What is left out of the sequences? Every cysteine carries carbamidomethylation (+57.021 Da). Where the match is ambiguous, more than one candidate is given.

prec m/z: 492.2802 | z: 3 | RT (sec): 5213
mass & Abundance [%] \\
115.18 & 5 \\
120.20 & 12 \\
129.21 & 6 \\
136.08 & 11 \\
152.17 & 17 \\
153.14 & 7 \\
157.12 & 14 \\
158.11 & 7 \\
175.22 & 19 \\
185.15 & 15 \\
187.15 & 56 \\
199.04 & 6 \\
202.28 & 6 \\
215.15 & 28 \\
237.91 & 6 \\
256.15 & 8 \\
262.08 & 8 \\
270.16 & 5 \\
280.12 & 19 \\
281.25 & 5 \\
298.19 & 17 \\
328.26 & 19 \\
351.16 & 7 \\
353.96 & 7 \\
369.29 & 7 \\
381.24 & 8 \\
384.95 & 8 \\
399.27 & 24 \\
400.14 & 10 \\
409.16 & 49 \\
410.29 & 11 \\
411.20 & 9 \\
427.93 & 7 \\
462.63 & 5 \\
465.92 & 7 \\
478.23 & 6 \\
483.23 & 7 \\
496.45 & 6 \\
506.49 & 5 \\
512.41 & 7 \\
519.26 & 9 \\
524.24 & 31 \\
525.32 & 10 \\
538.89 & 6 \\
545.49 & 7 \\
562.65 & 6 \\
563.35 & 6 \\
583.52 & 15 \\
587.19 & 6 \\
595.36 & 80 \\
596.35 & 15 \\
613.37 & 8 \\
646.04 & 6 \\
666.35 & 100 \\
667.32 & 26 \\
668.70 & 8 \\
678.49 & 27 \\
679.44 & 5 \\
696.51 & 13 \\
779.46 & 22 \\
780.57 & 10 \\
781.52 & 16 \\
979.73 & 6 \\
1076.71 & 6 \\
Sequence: TLIAPSILAADFSR - 50%; alternatively TLLAPSILAADFSR - 50%
These differ only by I and L, which have the same mass.
Measured neutral mass: 1473.819 Da
Marked peaks for the first candidate: 175.22 = y1, 262.08 = y2, 409.16 = y3, 524.24 = y4, 595.36 = y5, 298.19 = y5²⁺, 666.35 = y6, 779.46 = y7, 1076.71 = y10, 538.89 = y10²⁺, 215.15 = b2, 328.26 = b3, 399.27 = b4, 496.45 = b5, 583.52 = b6, 696.51 = b7, 157.12 = y1-H2O, 187.15 = a2, 678.49 = b7-H2O or y13-H2O²⁺, 120.20 = Imm-F, 410.29 = y3+i, 525.32 = y4+i, 596.35 = y5+i, 667.32 = y6+i, 780.57 = y7+i

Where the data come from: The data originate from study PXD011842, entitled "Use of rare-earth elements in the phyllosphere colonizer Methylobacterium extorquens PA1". Species: Methylorubrum extorquens PA1. Enzyme: trypsin. Data were collected with HCD fragmentation on Orbitrap Fusion. Fragment tolerance: 0.5 m/z.